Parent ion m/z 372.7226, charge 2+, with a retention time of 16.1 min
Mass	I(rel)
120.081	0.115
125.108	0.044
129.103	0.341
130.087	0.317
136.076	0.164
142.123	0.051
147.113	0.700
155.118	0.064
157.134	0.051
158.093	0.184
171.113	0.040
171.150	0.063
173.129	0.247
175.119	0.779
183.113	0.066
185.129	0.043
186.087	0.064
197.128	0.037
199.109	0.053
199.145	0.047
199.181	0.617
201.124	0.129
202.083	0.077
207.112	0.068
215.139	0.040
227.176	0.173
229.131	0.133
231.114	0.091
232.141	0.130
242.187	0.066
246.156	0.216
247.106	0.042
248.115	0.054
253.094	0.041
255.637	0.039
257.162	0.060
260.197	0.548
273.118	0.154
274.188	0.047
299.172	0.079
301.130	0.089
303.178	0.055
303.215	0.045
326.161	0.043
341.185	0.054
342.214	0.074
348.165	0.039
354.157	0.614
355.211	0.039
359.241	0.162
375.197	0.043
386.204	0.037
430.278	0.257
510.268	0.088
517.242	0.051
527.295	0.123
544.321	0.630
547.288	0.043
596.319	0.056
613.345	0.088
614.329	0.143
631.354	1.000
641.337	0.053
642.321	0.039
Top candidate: LSNALAR (prob. 0.99)
Mods: none
Calculated monoisotopic mass: 743.4290 Da
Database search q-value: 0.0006
Neutral mass: 743.431 Da
Annotated peaks: internal AL-CO = 157.134 | y1-NH3 = 158.093 | a2 = 173.129 | y1 = 175.119 | b2-H2O = 183.113 | internal AL = 185.129 | internal NA = 186.087 | b2 = 201.124 | internal SN = 202.083 | y2-NH3 = 229.131 | y2 = 246.156 | internal SNA = 273.118 | internal NAL = 299.172 | y3-NH3 = 342.214 | y3 = 359.241 | b4 = 386.204 | y4 = 430.278 | y5-NH3 = 527.295 | y5 = 544.321 | y6-H2O = 613.345 | y6-NH3 = 614.329 | y6 = 631.354

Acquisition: The sample was sourced from Moorella thermoacetica ATCC 39073. Proteomics of the Moorella thermoacetica-CdS photosynthetic biohybrid system, aiming to clarify electron transport, CO2 fixation and energy production. Conditions of this sample: strain: ATCC 39073. The proteins were cleaved with trypsin. These are HCD spectra acquired on Orbitrap Fusion Lumos.